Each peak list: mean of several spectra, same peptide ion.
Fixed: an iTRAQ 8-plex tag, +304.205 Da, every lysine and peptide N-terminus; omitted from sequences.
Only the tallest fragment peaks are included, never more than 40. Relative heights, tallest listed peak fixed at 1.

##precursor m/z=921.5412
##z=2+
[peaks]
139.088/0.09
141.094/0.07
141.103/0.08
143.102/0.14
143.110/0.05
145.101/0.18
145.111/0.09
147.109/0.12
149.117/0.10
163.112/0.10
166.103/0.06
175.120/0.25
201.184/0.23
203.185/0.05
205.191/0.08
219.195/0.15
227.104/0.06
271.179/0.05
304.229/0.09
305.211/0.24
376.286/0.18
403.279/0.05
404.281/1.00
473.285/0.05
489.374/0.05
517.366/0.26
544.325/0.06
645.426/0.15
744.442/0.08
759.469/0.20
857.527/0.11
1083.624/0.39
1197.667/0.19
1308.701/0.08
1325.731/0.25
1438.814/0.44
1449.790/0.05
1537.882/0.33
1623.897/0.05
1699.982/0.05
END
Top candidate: VIQNPELSLAGGAIR (prob. 0.99)
Protein: UvrABC system protein A (uvrA, P0A698)
Species: Escherichia coli
Assigned peaks:
* 175.120 = y1
* 473.285 = y5
* 544.325 = y6
* 744.442 = y8
* 857.527 = y9
* 1083.624 = y11
* 1197.667 = y12
* 1325.731 = y13
* 1438.814 = y14
* 404.281 = b1
* 517.366 = b2
* 645.426 = b3
* 759.469 = b4
* 271.179 = y2-NH3
* 1308.701 = y13-NH3
* 376.286 = a1
* 489.374 = a2
* 227.104 = internal PE
* 305.211 = intact tag

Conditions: The sample comes from Escherichia coli. Fragmented by HCD.